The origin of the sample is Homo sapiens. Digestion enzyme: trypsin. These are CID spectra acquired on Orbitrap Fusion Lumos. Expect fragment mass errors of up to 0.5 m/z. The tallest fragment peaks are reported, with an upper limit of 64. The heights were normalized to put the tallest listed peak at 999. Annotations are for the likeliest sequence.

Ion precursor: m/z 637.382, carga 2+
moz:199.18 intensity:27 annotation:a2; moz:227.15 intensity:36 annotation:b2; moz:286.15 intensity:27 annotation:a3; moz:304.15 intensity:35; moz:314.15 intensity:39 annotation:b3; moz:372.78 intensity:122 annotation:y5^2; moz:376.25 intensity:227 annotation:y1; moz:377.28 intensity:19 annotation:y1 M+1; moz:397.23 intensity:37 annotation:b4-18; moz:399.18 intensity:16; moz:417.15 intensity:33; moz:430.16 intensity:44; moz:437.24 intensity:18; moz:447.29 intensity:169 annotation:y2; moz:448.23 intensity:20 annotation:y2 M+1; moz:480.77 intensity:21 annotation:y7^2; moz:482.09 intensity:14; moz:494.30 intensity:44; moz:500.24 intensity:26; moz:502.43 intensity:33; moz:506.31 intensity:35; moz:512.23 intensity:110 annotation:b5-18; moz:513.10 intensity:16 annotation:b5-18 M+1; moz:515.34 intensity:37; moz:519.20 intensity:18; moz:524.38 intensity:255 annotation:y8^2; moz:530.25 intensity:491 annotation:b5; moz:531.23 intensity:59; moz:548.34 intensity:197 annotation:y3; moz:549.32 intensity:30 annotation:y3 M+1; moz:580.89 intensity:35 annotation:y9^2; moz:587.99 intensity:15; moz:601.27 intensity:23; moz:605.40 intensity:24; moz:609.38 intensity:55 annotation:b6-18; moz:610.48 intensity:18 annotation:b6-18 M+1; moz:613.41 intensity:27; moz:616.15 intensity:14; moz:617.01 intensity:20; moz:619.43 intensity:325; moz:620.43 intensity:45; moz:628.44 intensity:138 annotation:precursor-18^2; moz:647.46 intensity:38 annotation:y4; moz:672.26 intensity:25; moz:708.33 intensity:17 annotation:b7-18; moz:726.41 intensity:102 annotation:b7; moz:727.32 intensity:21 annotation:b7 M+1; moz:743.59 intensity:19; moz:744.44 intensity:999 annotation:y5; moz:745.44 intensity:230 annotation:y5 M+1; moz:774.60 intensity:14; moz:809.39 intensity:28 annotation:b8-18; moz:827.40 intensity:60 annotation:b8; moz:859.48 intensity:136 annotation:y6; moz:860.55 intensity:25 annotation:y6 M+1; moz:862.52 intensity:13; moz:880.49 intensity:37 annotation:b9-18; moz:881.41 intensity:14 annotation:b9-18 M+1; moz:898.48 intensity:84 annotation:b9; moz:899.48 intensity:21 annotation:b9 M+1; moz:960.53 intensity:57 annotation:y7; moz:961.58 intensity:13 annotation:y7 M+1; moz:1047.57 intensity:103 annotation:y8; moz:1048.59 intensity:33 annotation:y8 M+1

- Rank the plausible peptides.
  LLSTDPVTAK(tmt), 0.99

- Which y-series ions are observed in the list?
  y1, y2, y3, y4, y5, y6, y7, y8 and y9.

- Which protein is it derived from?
  AP-2 complex subunit beta (AP2B1, P63010), residues 529 to 538.

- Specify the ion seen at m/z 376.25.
  That peak, m/z 376.25, is y1: the last residue (K), charge 1+.